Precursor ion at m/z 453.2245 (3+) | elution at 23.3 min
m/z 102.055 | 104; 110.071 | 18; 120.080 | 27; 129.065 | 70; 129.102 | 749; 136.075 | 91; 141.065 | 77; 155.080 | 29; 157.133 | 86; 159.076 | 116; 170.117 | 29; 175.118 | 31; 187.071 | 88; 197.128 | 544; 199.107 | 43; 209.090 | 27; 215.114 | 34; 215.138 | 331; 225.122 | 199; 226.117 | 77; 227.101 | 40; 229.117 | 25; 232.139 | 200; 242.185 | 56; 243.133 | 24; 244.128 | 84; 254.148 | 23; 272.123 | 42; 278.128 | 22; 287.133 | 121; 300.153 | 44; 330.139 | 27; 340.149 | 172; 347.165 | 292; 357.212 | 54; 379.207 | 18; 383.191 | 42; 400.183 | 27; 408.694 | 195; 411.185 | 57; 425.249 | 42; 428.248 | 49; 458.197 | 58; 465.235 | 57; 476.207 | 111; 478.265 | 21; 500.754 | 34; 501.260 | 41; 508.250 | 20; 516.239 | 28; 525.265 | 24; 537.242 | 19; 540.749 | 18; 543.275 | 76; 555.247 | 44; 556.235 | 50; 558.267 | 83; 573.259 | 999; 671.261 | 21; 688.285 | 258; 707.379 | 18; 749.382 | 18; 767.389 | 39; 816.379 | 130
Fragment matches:
175.118  y1 +R
347.165  y2 +D(+57.02)
476.207  y3 +E
573.259  y4 +P
287.133  y4++
688.285  y5 +D
816.379  y6 +K
408.694  y6++
465.235  y7++ +I
500.754  y8++ +A
558.267  y9++ +D
243.133  b2 +EL
330.139  y2-NH3
458.197  y3-H2O
555.247  y4-H2O
556.235  y4-NH3
278.128  y4-H2O++
671.261  y5-NH3
400.183  y6-NH3++
225.122  b2-H2O
340.149  b3-H2O
411.185  b4-H2O
767.389  b7-H2O
102.055  a1
215.138  a2
159.076  int DA-CO
187.071  int DA
199.107  int PE-CO
209.090  int PE-H2O
227.101  int PE
229.117  int LD
242.185  int IK
244.128  int KD
300.153  int LDA
357.212  int IKD
428.248  int DAIK
501.260  y8++ M+1
Peptide call: ELDAIKDPED(+57.02)R
Est. probability: 25%
Other contenders: something unlisted, probability 75%
Neutral mass: 1356.652 Da

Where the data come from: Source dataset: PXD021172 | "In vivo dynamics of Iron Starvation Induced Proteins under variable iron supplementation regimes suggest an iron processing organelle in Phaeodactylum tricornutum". The sample was prepared from Phaeodactylum tricornutum. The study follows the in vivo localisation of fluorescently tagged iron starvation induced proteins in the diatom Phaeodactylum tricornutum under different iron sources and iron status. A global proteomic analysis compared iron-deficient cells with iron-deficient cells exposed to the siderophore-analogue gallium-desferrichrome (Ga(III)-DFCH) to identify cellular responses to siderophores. Sample conditions: material: cells. Digestion enzyme: trypsin. For these measurements the instrument was Q Exactive Plus.